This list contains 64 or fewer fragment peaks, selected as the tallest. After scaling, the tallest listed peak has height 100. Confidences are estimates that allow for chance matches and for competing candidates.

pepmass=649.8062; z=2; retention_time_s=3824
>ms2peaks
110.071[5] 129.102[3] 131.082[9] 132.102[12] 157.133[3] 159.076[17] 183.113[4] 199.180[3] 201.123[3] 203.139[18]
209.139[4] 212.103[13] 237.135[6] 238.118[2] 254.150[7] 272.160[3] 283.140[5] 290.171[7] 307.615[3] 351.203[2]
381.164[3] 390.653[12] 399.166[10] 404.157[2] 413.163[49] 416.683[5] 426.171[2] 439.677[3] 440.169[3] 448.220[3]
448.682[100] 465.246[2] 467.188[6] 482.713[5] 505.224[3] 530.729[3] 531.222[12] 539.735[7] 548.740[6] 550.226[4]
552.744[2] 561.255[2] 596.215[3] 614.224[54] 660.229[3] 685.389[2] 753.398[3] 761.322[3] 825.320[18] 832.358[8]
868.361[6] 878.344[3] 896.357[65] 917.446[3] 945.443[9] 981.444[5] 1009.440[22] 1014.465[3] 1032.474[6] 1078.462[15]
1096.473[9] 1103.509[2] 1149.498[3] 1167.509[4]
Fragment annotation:
132.10  y1
203.14  y2
290.17  y3
685.39  y7
237.14  b2
467.19  b4
614.22  b5
825.32  b7
413.16  b7(2+)
896.36  b8
448.68  b8(2+)
1009.44  b9
505.22  b9(2+)
1096.47  b10
548.74  b10(2+)
1167.51  b11
272.16  y3-H2O
550.23  b5-CH4SO
596.22  b5-H2O
761.32  b7-CH4SO
404.16  b7-H2O(2+)
832.36  b8-CH4SO
878.34  b8-H2O
439.68  b8-H2O(2+)
440.17  b8-NH3(2+)
945.44  b9-CH4SO
1032.47  b10-CH4SO
1078.46  b10-H2O
539.74  b10-H2O(2+)
1103.51  b11-CH4SO
1149.50  b11-H2O
209.14  a2
868.36  a8
981.44  a9
131.08  SA-CO internal
159.08  SA internal
183.11  LS-H2O internal
201.12  LS internal
212.10  PN internal
283.14  PNA internal
110.07  imm. H
Peptide matches:
1. HVDDM(+15.99)PNALSAL (0.99)
Modifications: oxidation on M5
Chemical formula: C54H87N15O20S
Precursor error: +0.5 ppm
Explained intensity: 85%
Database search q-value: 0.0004
From protein: Hemoglobin subunit alpha (HBA1, P69905)
Position in protein: 73-84
Protein's organism: Homo sapiens
Order taken from the database: H1-V2, P6-N7

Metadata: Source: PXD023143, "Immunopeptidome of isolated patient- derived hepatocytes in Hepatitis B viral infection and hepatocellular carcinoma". The sample material stems from Homo sapiens. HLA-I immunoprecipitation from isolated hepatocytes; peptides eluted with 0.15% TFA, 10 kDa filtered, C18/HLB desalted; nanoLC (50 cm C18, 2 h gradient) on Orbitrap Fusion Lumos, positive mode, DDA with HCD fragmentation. Sample details: extract: HLA-I bound peptides (immunoprecipitation). The peptides under study were measured in the absence of a protease digestion step. Peptides were fragmented with HCD and the spectra were recorded on Orbitrap Fusion Lumos.